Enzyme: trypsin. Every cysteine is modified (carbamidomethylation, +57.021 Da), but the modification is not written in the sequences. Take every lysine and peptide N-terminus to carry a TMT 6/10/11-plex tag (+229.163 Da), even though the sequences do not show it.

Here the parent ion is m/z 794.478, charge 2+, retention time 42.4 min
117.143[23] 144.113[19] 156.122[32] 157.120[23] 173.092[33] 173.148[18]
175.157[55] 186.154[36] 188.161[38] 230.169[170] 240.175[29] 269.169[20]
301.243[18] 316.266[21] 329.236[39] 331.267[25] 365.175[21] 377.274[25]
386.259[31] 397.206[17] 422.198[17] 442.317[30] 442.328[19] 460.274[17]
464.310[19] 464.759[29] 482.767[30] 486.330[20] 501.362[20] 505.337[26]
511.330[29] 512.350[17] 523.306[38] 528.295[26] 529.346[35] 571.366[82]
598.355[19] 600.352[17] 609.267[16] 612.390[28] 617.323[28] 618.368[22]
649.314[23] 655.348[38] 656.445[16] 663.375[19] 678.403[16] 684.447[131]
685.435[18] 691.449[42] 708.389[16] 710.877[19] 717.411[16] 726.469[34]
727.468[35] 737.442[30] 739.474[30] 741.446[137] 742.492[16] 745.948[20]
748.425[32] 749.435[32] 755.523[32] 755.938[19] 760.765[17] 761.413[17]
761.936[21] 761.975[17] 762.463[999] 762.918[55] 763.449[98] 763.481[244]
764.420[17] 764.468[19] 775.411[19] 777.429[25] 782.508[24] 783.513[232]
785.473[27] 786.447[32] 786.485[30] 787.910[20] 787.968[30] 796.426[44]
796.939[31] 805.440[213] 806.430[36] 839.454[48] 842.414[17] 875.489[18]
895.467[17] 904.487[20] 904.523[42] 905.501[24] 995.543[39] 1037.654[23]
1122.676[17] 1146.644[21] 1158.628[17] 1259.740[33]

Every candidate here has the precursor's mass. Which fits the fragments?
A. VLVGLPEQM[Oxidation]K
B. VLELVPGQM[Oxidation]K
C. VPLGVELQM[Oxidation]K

B - VLELVPGQM[Oxidation]K. b and y ion matches: 5 for A, 11 for B and 4 for C.

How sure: high
Annotated peaks: 230.169 whole tag, 301.243 a1, 329.236 b1, 442.328 b2, 523.306 y2, 571.366 b3, 684.447 b4, 708.389 y4, 741.446 y5-CH4SO, 755.523 a5, 783.513 b5, 785.473 precursor-H2O^2, 805.440 y5, 904.523 y6, 1146.644 y8, 1259.740 y9